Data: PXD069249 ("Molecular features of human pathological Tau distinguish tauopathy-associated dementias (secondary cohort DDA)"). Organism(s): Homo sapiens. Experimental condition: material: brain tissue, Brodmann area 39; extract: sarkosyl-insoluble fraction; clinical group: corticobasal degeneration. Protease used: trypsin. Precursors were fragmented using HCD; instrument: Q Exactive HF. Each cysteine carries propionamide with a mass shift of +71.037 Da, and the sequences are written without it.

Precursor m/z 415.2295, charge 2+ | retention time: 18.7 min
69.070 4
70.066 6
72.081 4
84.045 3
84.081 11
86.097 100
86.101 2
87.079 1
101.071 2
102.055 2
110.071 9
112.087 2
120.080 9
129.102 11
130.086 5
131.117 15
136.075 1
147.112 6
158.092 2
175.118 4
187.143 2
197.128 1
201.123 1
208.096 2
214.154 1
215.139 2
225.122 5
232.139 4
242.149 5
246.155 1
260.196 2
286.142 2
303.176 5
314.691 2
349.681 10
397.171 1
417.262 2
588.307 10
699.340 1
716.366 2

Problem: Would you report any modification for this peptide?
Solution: None to report.

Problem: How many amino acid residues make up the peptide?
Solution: It has 8 residues.

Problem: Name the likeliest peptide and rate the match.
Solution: IQGDLAGR (strong)

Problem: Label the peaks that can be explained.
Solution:
175.118 → y1
232.139 → y2
303.176 → y3
588.307 → y6
716.366 → y7
242.149 → b2
158.092 → y1-NH3
286.142 → y6-NH3(2+)
699.340 → y7-NH3
349.681 → y7-H2O(2+)
225.122 → b2-NH3
397.171 → b4-NH3
214.154 → a2
84.045 → Imm-Q-NH3
86.097 → Imm-L/I
101.071 → Imm-Q
112.087 → Imm-R-NH3

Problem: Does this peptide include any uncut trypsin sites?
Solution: The peptide contains none.